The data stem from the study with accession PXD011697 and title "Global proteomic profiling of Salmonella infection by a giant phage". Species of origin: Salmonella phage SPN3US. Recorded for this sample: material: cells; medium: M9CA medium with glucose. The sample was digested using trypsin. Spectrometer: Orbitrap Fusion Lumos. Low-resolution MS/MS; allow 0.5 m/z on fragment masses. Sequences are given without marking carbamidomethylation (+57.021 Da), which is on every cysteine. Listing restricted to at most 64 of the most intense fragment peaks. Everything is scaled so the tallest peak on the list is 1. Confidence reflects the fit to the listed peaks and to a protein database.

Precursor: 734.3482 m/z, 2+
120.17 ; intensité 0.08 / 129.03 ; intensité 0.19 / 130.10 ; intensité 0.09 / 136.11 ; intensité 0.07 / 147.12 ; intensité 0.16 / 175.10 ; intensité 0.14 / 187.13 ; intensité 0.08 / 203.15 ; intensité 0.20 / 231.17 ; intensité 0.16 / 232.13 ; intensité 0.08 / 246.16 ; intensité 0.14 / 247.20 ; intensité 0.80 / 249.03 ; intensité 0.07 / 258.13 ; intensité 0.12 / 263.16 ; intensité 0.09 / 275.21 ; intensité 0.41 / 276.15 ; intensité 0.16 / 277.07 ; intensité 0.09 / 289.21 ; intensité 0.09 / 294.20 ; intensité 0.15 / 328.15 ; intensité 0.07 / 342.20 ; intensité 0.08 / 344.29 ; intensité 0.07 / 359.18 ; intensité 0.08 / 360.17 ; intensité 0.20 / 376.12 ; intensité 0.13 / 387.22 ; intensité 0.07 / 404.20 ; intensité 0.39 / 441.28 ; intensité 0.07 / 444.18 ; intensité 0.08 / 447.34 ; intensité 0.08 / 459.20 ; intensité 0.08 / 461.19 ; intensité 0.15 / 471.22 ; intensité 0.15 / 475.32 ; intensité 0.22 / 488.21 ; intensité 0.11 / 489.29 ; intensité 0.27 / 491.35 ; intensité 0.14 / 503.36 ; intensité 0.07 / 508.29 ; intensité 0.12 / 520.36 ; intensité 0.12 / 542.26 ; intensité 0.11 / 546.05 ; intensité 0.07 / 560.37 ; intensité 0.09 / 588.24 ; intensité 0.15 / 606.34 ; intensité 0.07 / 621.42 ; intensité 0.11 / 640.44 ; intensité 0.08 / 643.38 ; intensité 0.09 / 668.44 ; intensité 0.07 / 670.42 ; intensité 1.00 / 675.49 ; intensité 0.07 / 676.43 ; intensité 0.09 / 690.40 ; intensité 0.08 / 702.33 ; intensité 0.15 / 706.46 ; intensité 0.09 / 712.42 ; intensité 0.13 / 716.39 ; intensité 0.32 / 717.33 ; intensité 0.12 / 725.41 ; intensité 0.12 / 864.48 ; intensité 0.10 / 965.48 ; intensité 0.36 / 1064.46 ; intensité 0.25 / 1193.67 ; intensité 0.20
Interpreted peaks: 247.20 a2, 275.21 b2, 404.20 b3 or y3, 965.48 y8, 1064.46 b9 or y9, 475.32 a4, 1193.67 y10, 129.03 y1-H2O, 276.15 y2, 147.12 y1, 491.35 y4, 376.12 a3, 725.41 p-H2O^2, 258.13 y2-H2O or b2-NH3, 864.48 y7, 120.17 Imm-F, 503.36 b4
Candidate: [+26.0157]-TFEVTEDESKEK (75%); else something unlisted (25%)